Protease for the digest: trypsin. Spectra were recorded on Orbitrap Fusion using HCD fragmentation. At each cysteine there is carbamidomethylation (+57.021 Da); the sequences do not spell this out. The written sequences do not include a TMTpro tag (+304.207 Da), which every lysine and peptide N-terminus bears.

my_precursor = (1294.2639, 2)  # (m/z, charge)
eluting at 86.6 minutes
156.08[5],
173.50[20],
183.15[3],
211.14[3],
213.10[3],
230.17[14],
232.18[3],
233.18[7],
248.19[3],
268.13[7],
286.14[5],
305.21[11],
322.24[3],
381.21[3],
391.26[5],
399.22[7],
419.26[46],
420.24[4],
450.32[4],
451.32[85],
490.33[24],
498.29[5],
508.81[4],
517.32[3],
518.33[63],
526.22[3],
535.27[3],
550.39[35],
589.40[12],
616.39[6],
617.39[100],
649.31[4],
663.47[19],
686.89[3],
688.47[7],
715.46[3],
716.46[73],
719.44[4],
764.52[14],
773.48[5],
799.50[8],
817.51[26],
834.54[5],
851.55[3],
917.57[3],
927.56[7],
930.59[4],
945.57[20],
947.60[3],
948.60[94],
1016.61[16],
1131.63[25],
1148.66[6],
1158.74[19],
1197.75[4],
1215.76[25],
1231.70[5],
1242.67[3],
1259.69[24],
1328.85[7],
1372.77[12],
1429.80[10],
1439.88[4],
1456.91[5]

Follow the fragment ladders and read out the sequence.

The neutral mass is 2586.513 Da for the 2+ precursor at m/z 1294.2639.

Reading from the C-terminal end, the y series starts at water plus a proton (19.018):
y1 451.32: +432.30 = K(+304.21)
y2 550.39: +99.07 = V
y3 663.47: +113.08 = L/I
y4 764.52: +101.05 = T
y5 851.55: +87.03 = S
y6 948.60: +97.05 = P
y8 1158.74: +210.14 = maybe L/I + P; order not shown
y9 1215.76: +57.02 = G
y10 1328.85: +113.09 = L/I
y11 1456.91: +128.06 = Q
Between the last y ion and the whole peptide (MH+): 1130.61 = residues not identified by this step

b ladder from the N-terminus, baseline proton = 1.007:
b1 419.26: +418.25 = N with the terminal +304.21
b2 518.33: +99.07 = V
b3 617.39: +99.06 = V
b4 716.46: +99.07 = V
b5 817.51: +101.05 = T
b6 945.57: +128.06 = Q
b7 1016.61: +71.04 = A
b8 1131.63: +115.02 = D
b9 1259.69: +128.06 = Q
b10 1372.77: +113.08 = L/I
b11 1429.80: +57.03 = G

Together the steps give NVVVTQADQLG{210.14}PSTLVK, with each open stretch written as its mass. Read L as L or I.

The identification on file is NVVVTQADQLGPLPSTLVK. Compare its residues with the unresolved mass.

The gap of 210.14 is PL, calculated 210.137.
Total: 2586.524 Da calculated, 2586.513 Da from the precursor.

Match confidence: almost certain
Marked peaks: 451.32: y1 +K, 550.39: y2 +V, 663.47: y3 +L, 764.52: y4 +T, 851.55: y5 +S, 948.60: y6 +P, 1158.74: y8 +PL, 1215.76: y9 +G, 1328.85: y10 +L, 1456.91: y11 +Q, 419.26: b1 +N, 518.33: b2 +V, 617.39: b3 +V, 716.46: b4 +V, 817.51: b5 +T, 945.57: b6 +Q, 1016.61: b7 +A, 1131.63: b8 +D, 1259.69: b9 +Q, 1372.77: b10 +L, 1429.80: b11 +G, 930.59: y6-18, 1197.75: y9-18, 1439.88: y11-17, 799.50: b5-18, 927.56: b6-18, 1242.67: b9-17, 391.26: a1, 490.33: a2, 589.40: a3, 688.47: a4, 917.57: a6, 1231.70: a9, 183.15: int. PL-28, 211.14: int. PL, 268.13: int. PST-18, 286.14: int. PST, 399.22: int. LPST, 498.29: int. PSTLV, 305.21: intact tag